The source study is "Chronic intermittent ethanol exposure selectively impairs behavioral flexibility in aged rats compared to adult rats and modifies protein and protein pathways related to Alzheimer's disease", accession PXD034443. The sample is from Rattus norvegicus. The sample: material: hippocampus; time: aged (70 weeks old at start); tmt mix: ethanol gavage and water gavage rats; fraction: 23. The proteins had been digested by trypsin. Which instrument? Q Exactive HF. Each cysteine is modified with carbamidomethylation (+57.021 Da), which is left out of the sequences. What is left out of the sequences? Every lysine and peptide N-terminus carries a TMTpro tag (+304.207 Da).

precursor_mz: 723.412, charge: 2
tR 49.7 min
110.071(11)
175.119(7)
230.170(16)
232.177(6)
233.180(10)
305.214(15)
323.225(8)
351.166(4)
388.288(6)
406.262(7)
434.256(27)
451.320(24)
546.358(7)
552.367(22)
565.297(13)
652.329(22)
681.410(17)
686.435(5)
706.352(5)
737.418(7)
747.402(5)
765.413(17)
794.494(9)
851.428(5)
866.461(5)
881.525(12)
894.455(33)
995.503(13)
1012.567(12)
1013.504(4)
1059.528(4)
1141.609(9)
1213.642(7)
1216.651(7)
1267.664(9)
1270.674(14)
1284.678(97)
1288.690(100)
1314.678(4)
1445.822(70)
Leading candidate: EMSLETK
Confidence in the match: 99%
Not ruled out: none in contention
Elemental formula: C50[13C]14H110N10[15N]4O20S
Monoisotopic mass: 1444.8093 Da
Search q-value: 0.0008
Protein match: Zinc finger protein 512 (Zfp512, A0A8I6A0X6)
Position in protein: 329-335
Neutral mass: 1444.809 Da
Marked peaks:
| m/z | ion |
|---|---|
| 305.214 | tag ion |
| 406.262 | a1 |
| 434.256 | b1 |
| 451.320 | y1 |
| 552.367 | y2 |
| 565.297 | b2 |
| 652.329 | b3 |
| 681.410 | y3 |
| 737.418 | a4 |
| 747.402 | b4-H2O |
| 765.413 | b4 |
| 794.494 | y4 |
| 866.461 | a5 |
| 881.525 | y5 |
| 894.455 | b5 |
| 995.503 | b6 |
| 1012.567 | y6 |
| 1445.822 | p |